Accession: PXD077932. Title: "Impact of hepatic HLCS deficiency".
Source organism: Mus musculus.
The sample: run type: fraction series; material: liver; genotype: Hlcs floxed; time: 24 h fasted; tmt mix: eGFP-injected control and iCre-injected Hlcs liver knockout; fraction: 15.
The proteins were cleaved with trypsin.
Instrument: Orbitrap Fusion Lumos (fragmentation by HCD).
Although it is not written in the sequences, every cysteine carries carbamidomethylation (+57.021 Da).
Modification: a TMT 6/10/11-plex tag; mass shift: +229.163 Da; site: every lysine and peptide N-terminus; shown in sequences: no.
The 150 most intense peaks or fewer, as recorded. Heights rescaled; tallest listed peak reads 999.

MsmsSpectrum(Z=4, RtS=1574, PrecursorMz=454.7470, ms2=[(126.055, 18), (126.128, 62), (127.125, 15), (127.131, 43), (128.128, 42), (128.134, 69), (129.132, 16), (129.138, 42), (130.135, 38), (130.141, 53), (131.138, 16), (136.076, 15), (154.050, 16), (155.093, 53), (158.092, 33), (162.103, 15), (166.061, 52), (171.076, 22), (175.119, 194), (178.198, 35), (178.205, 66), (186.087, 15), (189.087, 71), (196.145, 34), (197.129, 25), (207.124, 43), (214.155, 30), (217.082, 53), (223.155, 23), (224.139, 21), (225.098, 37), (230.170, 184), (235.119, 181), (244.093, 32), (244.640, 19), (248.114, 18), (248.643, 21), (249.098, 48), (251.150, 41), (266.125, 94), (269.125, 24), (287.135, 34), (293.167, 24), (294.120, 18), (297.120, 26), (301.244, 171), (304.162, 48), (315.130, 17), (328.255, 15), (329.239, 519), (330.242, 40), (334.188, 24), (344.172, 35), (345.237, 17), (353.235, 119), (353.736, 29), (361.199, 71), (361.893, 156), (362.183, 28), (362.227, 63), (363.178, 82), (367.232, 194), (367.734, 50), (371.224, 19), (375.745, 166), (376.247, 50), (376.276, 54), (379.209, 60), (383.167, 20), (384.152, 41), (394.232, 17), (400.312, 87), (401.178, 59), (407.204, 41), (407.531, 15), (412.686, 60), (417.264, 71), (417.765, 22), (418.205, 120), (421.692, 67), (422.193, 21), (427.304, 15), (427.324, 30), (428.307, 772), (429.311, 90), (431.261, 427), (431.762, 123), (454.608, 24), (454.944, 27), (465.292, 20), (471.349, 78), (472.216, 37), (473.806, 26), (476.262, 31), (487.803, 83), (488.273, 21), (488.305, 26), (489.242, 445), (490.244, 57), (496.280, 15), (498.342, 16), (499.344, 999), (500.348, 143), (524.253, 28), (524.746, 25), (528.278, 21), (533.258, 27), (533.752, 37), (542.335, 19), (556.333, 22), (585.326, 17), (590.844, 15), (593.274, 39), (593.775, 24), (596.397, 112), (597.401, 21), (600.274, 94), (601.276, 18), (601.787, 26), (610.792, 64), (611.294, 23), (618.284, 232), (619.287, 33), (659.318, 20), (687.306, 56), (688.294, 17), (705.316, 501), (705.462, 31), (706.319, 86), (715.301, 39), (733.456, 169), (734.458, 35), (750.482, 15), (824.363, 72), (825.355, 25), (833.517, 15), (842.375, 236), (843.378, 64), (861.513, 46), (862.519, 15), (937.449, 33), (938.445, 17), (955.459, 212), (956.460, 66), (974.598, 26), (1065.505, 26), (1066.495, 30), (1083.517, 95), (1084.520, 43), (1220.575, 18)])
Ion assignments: 126.128: tag reporter; 127.125: tag reporter; 127.131: tag reporter; 128.128: tag reporter; 128.134: tag reporter; 129.132: tag reporter; 129.138: tag reporter; 130.135: tag reporter; 130.141: tag reporter; 131.138: tag reporter; 158.092: y1-NH3; 175.119: y1; 186.087: int AN; 189.087: int SE-CO; 207.124: int PH-CO; 217.082: int SE; 223.155: int LH-CO; 225.098: int HS; 230.170: whole tag; 235.119: int PH; 244.093: int NE; 251.150: int LH; 266.125: int HQ; 287.135: y2-NH3; 297.120: int EAN-H2O; 301.244: a1; 304.162: y2; 315.130: int EAN; 329.239: b1; 330.242: b1 isotope; 363.178: int PHQ; 367.232: b5 2+; 367.734: b5 2+ isotope; 371.224: b8 3+; 379.209: int HQL; 400.312: a2; 401.178: y3-NH3; 407.531: y10 3+; 412.686: y7-H2O 2+; 418.205: y3; 421.692: y7 2+; 422.193: y7 2+ isotope; 428.307: b2; 429.311: b2 isotope; 431.261: b6 2+; 431.762: b6 2+ isotope; 471.349: a3; 472.216: y4-NH3; 476.262: int PHQL; 487.803: b7 2+; 488.305: b7 2+ isotope; 489.242: y4; 490.244: y4 isotope; 499.344: b3; 500.348: b3 isotope; 533.258: y9-H2O 2+; 533.752: y9-NH3 2+; 556.333: b8 2+; 590.844: b9-H2O 2+; 596.397: b4; 597.401: b4 isotope; 600.274: y5-H2O; 601.276: y5-H2O isotope; 601.787: y10-H2O 2+; 610.792: y10 2+; 611.294: y10 2+ isotope; 618.284: y5; 619.287: y5 isotope; 659.318: y11 2+; 687.306: y6-H2O; 688.294: y6-NH3; 705.316: y6; 705.462: a5; 706.319: y6 isotope; 733.456: b5; 734.458: b5 isotope; 824.363: y7-H2O; 825.355: y7-NH3; 833.517: a6; 842.375: y7; 843.378: y7 isotope; 861.513: b6; 862.519: b6 isotope; 937.449: y8-H2O; 938.445: y8-H2O isotope; 955.459: y8; 956.460: y8 isotope; 974.598: b7; 1065.505: y9-H2O; 1066.495: y9-NH3; 1083.517: y9; 1084.520: y9 isotope; 1220.575: y10
Possible peptides:
1. VVAPHQLHSEANER (near certain)
Mods: only the fixed ones; Elemental formula: C75[13C]4H127N24[15N]O24; Theoretical neutral mass: 1814.9590 Da; Matched intensity: 82%; Cleavages seen: 13 of 13; Source protein: Mitochondrial import inner membrane translocase subunit Tim29 (Timm29, Q8BGX2); Protein's organism: Mus musculus; Neutral mass: 1814.959 Da; Order taken from the database: none